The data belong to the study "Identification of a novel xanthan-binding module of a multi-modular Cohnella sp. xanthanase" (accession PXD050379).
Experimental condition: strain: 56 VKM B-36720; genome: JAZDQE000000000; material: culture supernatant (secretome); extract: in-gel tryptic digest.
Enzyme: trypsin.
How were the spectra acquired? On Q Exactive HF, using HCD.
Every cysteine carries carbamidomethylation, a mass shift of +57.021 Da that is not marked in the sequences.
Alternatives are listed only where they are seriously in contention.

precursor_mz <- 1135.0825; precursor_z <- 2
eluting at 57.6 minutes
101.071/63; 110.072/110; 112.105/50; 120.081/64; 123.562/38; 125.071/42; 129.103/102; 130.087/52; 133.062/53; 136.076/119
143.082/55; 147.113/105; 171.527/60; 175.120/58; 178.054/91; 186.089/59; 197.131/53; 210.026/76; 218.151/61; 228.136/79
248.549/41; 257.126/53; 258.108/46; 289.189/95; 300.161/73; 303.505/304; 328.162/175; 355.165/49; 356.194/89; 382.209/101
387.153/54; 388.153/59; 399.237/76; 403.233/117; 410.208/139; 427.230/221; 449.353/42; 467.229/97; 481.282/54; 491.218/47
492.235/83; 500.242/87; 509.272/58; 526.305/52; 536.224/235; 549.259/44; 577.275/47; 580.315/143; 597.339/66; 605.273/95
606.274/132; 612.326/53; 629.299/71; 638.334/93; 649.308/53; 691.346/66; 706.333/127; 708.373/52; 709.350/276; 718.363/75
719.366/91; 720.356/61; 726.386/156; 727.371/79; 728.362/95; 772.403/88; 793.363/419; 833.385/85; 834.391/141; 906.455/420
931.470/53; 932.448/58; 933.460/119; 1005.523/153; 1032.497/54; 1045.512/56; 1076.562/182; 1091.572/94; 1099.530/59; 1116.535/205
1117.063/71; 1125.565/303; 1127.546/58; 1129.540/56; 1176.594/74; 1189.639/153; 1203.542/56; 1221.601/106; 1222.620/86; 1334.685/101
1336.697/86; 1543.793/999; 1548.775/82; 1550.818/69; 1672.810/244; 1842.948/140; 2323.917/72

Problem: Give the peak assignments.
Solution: y1 +R at 175.120, y5 at 536.224, y6 +I at 649.308, y7 +G at 706.333, y8 +S at 793.363, y9 +I at 906.455, y10 +V at 1005.523, y11 +A at 1076.562, y12 +L at 1189.639, y15 +PEQ at 1543.793, y15^2 at 772.403, y16 +E at 1672.810, y18 +GL at 1842.948, b2 +AA at 143.082, b4 +AN at 328.162, b5 +V at 427.230, b7 +GL at 597.339, b8 +E at 726.386, b2-H2O at 125.071, b5-NH3 at 410.208, b6-NH3 at 467.229, b7-NH3 at 580.315, b8-H2O at 708.373, b8-NH3 at 709.350, b12-NH3 at 1176.594, a5 at 399.237, internal AN at 186.089, internal GIG at 228.136, internal AAN at 257.126, internal EQ at 258.108, internal PEQ at 355.165, internal AANV at 356.194, imm. Q at 101.071

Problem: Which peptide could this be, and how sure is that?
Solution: AAANVGLEPEQLAVISGIGCSGR (confidence 99%)

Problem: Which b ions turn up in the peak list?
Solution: b2, b4, b5, b7 and b8.